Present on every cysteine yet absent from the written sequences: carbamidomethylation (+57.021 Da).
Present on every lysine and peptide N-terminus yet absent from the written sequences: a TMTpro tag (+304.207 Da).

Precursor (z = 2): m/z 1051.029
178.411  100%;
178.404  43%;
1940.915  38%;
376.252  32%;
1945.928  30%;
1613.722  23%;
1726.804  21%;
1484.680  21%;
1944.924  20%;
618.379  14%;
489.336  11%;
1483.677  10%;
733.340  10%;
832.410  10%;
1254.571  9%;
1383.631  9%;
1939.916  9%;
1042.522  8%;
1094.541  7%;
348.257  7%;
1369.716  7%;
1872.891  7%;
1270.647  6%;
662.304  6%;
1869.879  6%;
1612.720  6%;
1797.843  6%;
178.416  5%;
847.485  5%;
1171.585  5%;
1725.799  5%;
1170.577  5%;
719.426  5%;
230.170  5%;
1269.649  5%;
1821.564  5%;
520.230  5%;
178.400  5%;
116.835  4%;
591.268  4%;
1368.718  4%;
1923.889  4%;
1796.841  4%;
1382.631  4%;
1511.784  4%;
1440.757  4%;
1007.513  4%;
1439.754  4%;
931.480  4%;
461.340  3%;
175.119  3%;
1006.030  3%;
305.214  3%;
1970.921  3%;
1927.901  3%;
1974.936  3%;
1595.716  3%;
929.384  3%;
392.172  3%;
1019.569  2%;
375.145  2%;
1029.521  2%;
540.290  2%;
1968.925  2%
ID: AIETQCYVVAAAQCGR
ID confidence: almost certain
PTMs: only the fixed ones
Elemental formula: C82[13C]7H146N24[15N]2O28S2
Calculated mass: 2100.0417 Da
Explained intensity: 36%
Backbone bonds with an ion: 14 of 15
From protein: Deaminated glutathione amidase (NIT1, Q86X76)
Position in protein: 246-261
Taxon: Homo sapiens
Measured neutral mass: 2100.043 Da
Residues the ladder does not order: C14-G15
Ion assignments:
178.411  100% n/a;
178.404  43% n/a;
1940.915  38% n/a;
376.252  32% b1;
1945.928  30% n/a;
1613.722  23% n/a;
1726.804  21% n/a;
1484.680  21% n/a;
1944.924  20% n/a;
618.379  14% b3;
489.336  11% b2;
1483.677  10% y13;
733.340  10% y7;
832.410  10% y8;
1254.571  9% y11;
1383.631  9% n/a;
1939.916  9% n/a;
1042.522  8% p-NH3++;
1094.541  7% y10;
348.257  7% a1;
1369.716  7% b9 isotope;
1872.891  7% n/a;
1270.647  6% b8 isotope;
662.304  6% y6;
1869.879  6% n/a;
1612.720  6% y14;
1797.843  6% n/a;
178.416  5% n/a;
847.485  5% b5;
1171.585  5% b7 isotope;
1725.799  5% y15;
1170.577  5% b7;
719.426  5% b4;
230.170  5% n/a;
1269.649  5% b8;
1821.564  5% n/a;
520.230  5% y4;
178.400  5% n/a;
116.835  4% n/a;
591.268  4% y5;
1368.718  4% b9;
1923.889  4% n/a;
1796.841  4% n/a;
1382.631  4% y12;
1511.784  4% n/a;
1440.757  4% b10 isotope;
1007.513  4% b6;
1439.754  4% b10;
931.480  4% y9;
461.340  3% a2;
175.119  3% y1;
1006.030  3% n/a;
305.214  3% intact tag;
1970.921  3% n/a;
1927.901  3% n/a;
1974.936  3% n/a;
1595.716  3% n/a;
929.384  3% n/a;
392.172  3% y3;
1019.569  2% n/a;
375.145  2% y3-NH3;
1029.521  2% n/a;
540.290  2% n/a;
1968.925  2% n/a

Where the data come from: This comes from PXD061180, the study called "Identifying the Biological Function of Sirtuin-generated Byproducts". organism=Homo sapiens. Recorded for this sample: strain: HCT116; material: cell lysate; extract: soluble fraction after 48-58 °C heat gradient; multiplexed treatments: water control, O-acetyl-ADP-ribose, ADP-ribose, nicotinamide, NAD, AMP (1 mM each). Digestion was done with trypsin. Recorded with HCD fragmentation (instrument: Orbitrap Fusion Lumos).